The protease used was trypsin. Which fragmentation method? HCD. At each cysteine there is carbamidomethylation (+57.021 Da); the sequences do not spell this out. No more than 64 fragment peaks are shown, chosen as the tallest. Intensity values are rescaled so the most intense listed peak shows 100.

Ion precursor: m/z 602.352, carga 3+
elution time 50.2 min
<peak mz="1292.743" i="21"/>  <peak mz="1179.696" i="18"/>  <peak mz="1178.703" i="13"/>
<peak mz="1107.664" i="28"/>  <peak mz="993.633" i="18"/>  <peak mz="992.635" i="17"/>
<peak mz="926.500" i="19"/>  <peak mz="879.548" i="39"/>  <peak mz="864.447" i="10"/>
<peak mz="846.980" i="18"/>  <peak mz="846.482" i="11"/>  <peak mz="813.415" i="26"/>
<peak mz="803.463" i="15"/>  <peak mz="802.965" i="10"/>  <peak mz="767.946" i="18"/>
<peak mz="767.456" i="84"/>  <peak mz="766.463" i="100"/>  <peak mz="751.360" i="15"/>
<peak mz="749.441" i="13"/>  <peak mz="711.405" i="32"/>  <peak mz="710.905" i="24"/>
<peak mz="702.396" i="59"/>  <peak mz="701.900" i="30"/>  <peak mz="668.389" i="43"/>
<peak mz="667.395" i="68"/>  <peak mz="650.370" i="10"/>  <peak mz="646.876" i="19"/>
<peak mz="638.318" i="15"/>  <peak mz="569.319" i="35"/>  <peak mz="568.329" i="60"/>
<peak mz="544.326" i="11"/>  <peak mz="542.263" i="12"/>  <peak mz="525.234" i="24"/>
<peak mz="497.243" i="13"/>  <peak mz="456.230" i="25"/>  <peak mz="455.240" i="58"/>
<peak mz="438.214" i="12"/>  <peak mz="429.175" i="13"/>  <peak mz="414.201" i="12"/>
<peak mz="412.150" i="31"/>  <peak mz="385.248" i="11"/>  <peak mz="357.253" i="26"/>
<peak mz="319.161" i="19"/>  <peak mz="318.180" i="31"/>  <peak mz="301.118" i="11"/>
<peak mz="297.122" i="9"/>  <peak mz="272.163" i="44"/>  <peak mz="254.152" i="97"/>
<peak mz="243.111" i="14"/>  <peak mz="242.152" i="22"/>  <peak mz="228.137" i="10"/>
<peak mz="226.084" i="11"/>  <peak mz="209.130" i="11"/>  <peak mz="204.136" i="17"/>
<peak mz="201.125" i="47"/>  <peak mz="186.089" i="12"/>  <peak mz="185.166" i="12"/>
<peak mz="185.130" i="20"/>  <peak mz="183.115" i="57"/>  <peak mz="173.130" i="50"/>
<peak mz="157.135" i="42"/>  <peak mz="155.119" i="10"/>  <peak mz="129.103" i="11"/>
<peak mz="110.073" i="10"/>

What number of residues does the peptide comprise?
It has 17 residues.

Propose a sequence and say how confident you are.
LSAIQNADLIVVLHNGK, probability 0.99

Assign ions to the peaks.
y2 = 204.136 | y3 = 318.180 | y4 = 455.240 | y5 = 568.329 | y6 = 667.395 | y7 = 766.463 | y8 = 879.548 | y9 = 992.635 | y10 = 1107.664 | y11 = 1178.703 | y12 = 1292.743 | y12(2+) = 646.876 | y13(2+) = 710.905 | y15(2+) = 802.965 | y16(2+) = 846.482 | b2 = 201.125 | b3 = 272.163 | b4 = 385.248 | b8 = 813.415 | b9 = 926.500 | y1-18 = 129.103 | y4-17 = 438.214 | y6-17 = 650.370 | y7-17 = 749.441 | y13-18(2+) = 701.900 | y13-17(2+) = 702.396 | b2-18 = 183.115 | b3-18 = 254.152 | a2 = 173.130 | a4 = 357.253 | internal AI-28 = 157.135 | internal AI = 185.130 | internal NA = 186.089 | internal IQ = 242.152 | internal QN = 243.111 | internal NAD = 301.118 | internal NADL = 414.201 | internal QNAD = 429.175 | immonium H = 110.073 | y13(2+) 13C = 711.405 | y15(2+) 13C = 803.463 | y16(2+) 13C = 846.980 | y9 13C = 993.633 | y11 13C = 1179.696

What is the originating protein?
ATP-binding cassette sub-family B member 5 (ABCB5, Q2M3G0), residues 1214 to 1230.